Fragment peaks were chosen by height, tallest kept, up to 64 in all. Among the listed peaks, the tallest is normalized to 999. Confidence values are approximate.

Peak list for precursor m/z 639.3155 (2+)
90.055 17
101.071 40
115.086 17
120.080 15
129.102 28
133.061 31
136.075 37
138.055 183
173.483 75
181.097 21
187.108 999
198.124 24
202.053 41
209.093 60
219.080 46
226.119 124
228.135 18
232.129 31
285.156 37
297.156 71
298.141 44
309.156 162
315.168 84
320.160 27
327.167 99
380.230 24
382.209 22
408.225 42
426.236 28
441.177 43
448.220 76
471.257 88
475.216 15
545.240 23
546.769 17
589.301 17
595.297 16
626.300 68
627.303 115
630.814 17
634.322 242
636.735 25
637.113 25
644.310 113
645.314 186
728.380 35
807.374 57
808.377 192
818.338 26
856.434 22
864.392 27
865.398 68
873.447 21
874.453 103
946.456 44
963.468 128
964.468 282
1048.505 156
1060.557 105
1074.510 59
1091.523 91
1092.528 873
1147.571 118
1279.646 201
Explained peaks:
y1: 90.055
y2: 187.108
y3: 315.168
y5: 471.257
y6: 634.322
b2: 219.080
b5: 545.240
b6: 644.310
b7: 807.374
b8: 864.392
b9: 963.468
b10: 1091.523
y3-H2O: 297.156
y3-NH3: 298.141
b6-H2O: 626.300
internal-GVQ: 285.156
internal-PQT-H2O: 309.156
internal-VYG: 320.160
internal-PQT: 327.167
internal-GVQP: 382.209
internal-PQTV: 426.236
internal-YGVQ: 448.220
internal-PQTVY: 589.301
Imm-Q: 101.071
Imm-Y: 136.075
Interpretation: AM(ox)PQTVYGVQPA
Match confidence: secure, 99%
Monoisotopic mass: 1276.6122 Da; Error: +3.3 ppm; Share of listed intensity explained: 43%; Cleavages seen: 8 of 11; Species: Homo sapiens; Measured neutral mass: 1276.616 Da

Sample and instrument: The sample under study is from Homo sapiens. Sample details: run type: fraction series; strain: SK-N-MC expressing HLA-A*02:01; material: cells; health: Ewing sarcoma; treatment: untreated; extract: HLA class I peptides (bb7.2 immunoprecipitation); fraction: 5. A protease was not used on the sample before the peptides were measured. Spectrometer: Orbitrap Fusion.